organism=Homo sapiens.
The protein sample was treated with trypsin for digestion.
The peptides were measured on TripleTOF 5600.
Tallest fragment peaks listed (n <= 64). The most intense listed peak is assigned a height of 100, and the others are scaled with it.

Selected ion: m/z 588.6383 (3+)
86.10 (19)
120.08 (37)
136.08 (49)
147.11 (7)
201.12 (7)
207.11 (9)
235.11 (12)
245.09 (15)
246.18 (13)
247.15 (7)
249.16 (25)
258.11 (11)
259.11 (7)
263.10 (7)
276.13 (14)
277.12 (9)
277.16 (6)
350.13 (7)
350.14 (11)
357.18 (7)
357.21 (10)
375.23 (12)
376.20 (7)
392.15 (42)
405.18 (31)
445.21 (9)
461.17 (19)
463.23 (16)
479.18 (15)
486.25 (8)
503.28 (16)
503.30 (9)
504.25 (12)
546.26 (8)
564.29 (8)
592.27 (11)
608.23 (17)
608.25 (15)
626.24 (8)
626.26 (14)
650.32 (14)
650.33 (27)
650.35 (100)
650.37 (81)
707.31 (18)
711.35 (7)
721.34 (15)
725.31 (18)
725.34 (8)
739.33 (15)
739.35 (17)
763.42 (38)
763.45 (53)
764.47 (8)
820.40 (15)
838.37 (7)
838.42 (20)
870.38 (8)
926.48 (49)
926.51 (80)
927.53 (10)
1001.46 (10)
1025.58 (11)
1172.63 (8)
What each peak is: 86.10 imm. L/I | 120.08 imm. F | 136.08 imm. Y | 147.11 y1 | 201.12 b2 | 207.11 internal-SF-CO | 235.11 internal-SF | 246.18 y2 | 247.15 internal-FV | 249.16 internal-YI-CO | 258.11 internal-QE | 263.10 internal-FD | 277.16 internal-YI | 357.18 internal-QEV | 357.21 y3-H2O | 375.23 y3 | 392.15 internal-FDE | 405.18 internal-FQE | 445.21 b4-H2O | 463.23 b4 | 486.25 y4-NH3 | 503.28 y4 | 504.25 internal-FQEV | 650.35 y5 | 739.33 b6 | 763.45 y6 | 820.40 b7-H2O | 926.51 y7 | 1001.46 b8 | 1025.58 y8 | 1172.63 y9
Hits:
1. ISFDEFVYIFQEVK [99%]
Modifications: none; Calculated mass: 1762.8818 Da; Precursor mass error: +6.4 ppm; Share of listed intensity explained: 55%; Bond coverage: 11 of 13; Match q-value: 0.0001; Protein match: Plastin-3 (PLS3, P13797); Position in protein: 72-85